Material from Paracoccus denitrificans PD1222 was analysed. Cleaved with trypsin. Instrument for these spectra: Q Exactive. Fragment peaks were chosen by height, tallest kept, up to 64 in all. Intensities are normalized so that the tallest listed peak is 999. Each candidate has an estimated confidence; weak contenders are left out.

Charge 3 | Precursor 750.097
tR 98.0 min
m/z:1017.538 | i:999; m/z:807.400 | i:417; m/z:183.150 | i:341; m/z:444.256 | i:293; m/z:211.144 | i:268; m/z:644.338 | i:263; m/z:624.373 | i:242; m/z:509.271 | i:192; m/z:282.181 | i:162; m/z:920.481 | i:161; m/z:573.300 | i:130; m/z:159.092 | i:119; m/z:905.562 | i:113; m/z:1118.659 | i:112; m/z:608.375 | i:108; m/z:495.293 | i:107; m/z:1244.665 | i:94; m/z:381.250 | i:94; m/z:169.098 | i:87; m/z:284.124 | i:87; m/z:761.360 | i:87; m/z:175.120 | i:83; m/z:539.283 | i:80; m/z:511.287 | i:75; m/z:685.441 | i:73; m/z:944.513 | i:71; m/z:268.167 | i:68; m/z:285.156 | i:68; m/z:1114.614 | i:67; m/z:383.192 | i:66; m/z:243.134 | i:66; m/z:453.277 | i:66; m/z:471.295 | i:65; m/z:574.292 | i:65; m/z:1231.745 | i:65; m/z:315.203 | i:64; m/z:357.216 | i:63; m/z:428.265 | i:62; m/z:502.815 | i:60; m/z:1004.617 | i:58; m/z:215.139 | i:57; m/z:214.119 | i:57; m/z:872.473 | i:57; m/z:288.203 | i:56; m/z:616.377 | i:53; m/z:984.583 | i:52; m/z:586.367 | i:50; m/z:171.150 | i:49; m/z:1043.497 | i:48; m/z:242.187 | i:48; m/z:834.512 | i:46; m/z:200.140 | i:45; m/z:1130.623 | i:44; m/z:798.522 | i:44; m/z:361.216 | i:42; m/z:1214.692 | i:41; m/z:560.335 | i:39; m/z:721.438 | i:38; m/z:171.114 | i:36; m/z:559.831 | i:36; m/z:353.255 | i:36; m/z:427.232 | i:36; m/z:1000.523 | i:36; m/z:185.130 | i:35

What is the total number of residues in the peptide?
21 amino acid residues.

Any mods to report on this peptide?
None to report.

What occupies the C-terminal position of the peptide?
It is arginine (R).

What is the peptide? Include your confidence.
LKDPAVPIAVNLPLYAEPATR - 99%

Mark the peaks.
PA internal at 169.098, AV internal at 171.114, y1 at 175.120, PI-CO internal at 183.150, IA internal at 185.130, PI internal at 211.144, y4-NH3 2+ at 214.119, b2 at 242.187, PAV internal at 268.167, PIA internal at 282.181, DPA internal at 284.124, AVN internal at 285.156, b3 at 357.216, b7 2+ at 361.216, AVPI internal at 381.250, DPAV internal at 383.192, y4-NH3 at 427.232, y4 at 444.256, b9 2+ at 453.277, PIAVN internal at 495.293, b10 2+ at 502.815, y9 2+ at 509.271, b11 2+ at 559.831, b11 2+ iso1 at 560.335, y5 at 573.300, PLYAE internal at 574.292, PIAVNL internal at 608.375, b12 2+ at 616.377, b6 at 624.373, y6 at 644.338, y7 at 807.400, b8 at 834.512, y8 at 920.481, y9-NH3 at 1000.523, b10 at 1004.617, y9 at 1017.538, b11 at 1118.659, y10 at 1130.623, b12 at 1231.745, y11 at 1244.665